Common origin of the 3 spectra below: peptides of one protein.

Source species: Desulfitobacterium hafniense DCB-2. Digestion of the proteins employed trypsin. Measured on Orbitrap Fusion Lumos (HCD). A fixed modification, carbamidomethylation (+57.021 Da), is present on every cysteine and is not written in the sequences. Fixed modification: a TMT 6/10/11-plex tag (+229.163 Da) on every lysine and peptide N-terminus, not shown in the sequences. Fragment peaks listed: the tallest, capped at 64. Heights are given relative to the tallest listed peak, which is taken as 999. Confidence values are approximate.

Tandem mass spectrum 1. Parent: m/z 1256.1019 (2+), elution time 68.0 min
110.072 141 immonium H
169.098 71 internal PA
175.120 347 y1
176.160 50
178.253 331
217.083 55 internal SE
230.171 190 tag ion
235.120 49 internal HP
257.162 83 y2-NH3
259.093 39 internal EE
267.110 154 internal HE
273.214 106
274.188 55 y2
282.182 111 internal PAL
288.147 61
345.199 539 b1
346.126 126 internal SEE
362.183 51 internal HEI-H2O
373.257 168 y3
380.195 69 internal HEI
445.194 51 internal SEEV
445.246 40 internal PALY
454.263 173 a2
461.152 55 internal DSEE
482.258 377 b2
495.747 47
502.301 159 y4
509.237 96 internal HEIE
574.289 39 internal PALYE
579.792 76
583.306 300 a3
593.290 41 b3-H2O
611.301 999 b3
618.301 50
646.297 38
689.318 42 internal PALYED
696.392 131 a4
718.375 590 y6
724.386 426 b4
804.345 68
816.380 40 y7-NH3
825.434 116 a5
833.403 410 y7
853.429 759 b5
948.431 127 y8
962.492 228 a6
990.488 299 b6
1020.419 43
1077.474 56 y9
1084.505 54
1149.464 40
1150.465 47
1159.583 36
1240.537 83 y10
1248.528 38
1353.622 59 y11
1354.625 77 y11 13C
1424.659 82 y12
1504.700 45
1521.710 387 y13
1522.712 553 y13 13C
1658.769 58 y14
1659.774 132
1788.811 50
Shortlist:
- DHEIEHPALYEDDSEEVVR (high)

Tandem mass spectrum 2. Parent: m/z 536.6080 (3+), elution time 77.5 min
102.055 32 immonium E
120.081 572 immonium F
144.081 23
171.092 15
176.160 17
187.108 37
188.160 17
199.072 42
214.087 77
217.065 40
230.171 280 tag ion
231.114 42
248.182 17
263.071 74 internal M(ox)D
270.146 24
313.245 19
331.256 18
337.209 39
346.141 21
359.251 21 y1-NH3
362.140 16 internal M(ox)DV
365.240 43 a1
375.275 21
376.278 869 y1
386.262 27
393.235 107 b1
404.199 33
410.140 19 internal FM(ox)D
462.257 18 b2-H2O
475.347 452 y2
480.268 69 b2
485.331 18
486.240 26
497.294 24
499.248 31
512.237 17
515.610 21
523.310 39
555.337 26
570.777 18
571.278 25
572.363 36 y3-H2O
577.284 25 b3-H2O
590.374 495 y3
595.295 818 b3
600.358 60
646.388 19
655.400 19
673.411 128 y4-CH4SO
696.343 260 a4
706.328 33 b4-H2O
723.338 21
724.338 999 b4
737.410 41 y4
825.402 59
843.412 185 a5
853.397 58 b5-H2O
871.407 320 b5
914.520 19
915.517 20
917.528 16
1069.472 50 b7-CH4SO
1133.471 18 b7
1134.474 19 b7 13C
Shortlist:
- YSDEFM(ox)DVK (high)

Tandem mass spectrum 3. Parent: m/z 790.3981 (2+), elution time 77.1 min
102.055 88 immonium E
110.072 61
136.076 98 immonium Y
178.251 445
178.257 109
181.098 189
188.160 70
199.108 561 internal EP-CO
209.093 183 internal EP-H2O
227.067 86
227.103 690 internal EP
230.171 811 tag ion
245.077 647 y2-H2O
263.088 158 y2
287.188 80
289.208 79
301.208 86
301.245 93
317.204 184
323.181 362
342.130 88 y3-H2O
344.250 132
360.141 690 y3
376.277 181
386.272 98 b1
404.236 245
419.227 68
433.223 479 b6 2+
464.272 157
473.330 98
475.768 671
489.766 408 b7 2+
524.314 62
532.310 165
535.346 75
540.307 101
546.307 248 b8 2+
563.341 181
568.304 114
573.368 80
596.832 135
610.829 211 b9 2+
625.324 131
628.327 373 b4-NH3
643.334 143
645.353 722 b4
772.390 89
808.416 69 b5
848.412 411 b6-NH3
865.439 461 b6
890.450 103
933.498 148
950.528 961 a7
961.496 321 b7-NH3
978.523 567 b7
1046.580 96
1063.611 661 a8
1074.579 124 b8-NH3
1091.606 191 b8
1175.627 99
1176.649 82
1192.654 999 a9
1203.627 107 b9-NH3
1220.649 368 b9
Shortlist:
- RSGDYGLLEPED (high)

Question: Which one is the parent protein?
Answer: Ribosome hibernation promoting factor (hpf, B8FYZ1).

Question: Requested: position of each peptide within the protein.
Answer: YSDEFMDVK (30-38), DHEIEHPALYEDDSEEVVR (103-121), RSGDYGLLEPED (164-175).

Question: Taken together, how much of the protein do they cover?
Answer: 40/175 residues (23%).